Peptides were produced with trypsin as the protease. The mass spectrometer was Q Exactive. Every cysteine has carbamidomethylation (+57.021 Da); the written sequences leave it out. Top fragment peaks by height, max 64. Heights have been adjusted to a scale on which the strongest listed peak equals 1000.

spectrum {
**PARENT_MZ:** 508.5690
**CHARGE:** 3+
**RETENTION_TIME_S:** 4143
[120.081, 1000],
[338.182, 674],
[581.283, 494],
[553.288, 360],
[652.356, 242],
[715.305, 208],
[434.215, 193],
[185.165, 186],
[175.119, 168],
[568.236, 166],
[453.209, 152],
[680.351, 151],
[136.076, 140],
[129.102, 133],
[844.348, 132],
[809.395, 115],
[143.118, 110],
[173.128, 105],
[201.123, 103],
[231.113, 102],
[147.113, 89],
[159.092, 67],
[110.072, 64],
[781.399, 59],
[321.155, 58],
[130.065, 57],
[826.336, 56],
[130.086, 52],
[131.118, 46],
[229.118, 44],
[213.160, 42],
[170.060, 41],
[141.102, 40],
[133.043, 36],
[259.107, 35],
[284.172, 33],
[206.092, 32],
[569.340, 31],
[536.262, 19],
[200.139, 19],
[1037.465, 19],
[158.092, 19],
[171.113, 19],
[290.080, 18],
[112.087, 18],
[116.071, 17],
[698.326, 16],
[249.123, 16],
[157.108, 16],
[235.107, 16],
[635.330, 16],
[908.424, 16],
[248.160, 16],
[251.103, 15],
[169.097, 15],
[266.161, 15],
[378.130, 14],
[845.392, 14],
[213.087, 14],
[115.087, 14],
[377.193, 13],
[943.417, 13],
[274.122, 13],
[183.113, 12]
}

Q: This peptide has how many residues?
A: Its length is 12 residues.

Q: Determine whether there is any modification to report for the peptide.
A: No, nothing to report.

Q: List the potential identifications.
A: RGYGFVEFDDYR
How sure: 99%
Alternative assignments: none in contention

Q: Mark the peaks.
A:
ion	m/z
imm. F	120.081
y2	338.182
b5	581.283
a5	553.288
a6	652.356
y5	715.305
b4	434.215
y1	175.119
y4	568.236
y3	453.209
b6	680.351
imm. Y	136.076
y6	844.348
b7	809.395
int(VE-CO)	201.123
a7	781.399
y2-NH3	321.155
y6-H2O	826.336
int(VE)	229.118
y1-NH3	158.092
imm. R-NH3	112.087
y1-H2O	157.108
int(FDD)	378.130
b3	377.193
y7	943.417